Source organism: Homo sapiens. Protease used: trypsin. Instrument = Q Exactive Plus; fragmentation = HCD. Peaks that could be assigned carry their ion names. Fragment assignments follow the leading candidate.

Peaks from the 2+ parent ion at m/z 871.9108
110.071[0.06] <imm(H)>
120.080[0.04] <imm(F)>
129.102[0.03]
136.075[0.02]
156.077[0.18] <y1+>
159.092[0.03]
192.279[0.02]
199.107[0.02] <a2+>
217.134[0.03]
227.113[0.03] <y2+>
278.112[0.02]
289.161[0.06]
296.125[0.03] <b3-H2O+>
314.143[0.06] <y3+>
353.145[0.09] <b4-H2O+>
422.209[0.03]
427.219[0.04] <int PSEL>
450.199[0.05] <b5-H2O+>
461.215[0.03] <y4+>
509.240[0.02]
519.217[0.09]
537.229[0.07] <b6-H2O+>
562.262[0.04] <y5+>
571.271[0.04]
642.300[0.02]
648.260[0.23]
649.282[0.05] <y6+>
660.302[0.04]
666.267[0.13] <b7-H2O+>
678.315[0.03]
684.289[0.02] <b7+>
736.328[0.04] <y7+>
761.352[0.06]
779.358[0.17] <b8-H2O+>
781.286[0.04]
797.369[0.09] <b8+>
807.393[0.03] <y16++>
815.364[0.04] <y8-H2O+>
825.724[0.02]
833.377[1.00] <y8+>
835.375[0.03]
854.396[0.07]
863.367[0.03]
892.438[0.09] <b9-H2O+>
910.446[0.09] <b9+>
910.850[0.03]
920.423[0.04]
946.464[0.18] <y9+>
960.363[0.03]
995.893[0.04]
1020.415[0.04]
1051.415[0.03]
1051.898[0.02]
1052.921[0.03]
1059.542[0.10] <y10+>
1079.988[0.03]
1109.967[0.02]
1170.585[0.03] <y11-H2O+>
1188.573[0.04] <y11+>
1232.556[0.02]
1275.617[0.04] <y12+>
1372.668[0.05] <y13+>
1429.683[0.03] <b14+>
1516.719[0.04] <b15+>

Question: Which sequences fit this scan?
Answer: EPSGPSELIPSSTFSAH
Confidence in the match: 0.99

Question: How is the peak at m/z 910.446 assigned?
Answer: It is b9+ at m/z 910.446: the first 9 residues (EPSGPSELI), charge 1+.